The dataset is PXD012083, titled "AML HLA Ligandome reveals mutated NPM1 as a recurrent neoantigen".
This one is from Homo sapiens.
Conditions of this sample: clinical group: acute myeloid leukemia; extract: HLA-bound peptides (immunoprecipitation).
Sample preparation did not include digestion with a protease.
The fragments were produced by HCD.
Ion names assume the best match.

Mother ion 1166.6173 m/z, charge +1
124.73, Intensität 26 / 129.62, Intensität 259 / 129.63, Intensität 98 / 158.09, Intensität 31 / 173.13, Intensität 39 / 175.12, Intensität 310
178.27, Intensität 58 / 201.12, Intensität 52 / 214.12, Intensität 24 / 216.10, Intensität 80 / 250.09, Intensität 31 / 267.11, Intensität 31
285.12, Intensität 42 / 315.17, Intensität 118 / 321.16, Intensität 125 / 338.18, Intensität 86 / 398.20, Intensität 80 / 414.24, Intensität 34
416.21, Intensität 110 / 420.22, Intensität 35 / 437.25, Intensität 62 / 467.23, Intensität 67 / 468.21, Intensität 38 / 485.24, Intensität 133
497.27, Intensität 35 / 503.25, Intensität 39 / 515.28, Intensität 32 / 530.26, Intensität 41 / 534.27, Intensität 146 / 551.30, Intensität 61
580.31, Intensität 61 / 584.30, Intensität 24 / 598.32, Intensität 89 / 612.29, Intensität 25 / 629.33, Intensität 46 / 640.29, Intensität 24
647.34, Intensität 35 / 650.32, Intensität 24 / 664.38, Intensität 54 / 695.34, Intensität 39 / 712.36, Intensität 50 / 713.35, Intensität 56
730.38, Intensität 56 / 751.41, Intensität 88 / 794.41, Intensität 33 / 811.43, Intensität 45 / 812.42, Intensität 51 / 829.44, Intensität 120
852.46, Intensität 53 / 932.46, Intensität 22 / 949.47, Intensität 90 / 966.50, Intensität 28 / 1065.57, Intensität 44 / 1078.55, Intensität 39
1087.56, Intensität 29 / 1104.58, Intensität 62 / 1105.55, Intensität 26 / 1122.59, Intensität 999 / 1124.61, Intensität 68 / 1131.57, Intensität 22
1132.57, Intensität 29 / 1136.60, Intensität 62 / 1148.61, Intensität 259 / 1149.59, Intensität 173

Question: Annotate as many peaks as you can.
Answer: y1 (175.12), y2 (338.18), y3 (437.25), y4 (551.30), y5 (664.38), y6 (751.41), y7 (852.46), y8 (966.50), y9 (1065.57), b2 (201.12), b3 (315.17), b4 (416.21), b5 (503.25), b7 (730.38), b8 (829.44), y5-NH3 (647.34), y8-NH3 (949.47), b5-H2O (485.24), b6-H2O (598.32), b7-H2O (712.36), b7-NH3 (713.35), b8-H2O (811.43), b8-NH3 (812.42), a2 (173.13), parent-H2O (1148.61), parent-NH3 (1149.59), VN internal (214.12), NT internal (216.10), SLNV internal (414.24)

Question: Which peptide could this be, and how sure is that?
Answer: TVNTSLNVYR (confidence 0.99)

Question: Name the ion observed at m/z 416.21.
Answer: m/z: 416.21 | Ion: b4 | Description: the first 4 residues (TVNT), charge 1+